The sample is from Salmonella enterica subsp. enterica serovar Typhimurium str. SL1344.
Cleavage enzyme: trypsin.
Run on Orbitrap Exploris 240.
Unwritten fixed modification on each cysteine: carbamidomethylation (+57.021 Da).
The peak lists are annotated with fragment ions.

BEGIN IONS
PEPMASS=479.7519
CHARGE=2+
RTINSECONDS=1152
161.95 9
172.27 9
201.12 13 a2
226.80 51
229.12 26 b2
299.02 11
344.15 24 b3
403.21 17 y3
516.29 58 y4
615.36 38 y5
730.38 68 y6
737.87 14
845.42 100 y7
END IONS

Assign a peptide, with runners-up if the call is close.
LDDVLNNR - 99%

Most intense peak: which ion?
The signal at m/z 845.42 corresponds to y7, namely the last 7 residues (DDVLNNR), charge 1+.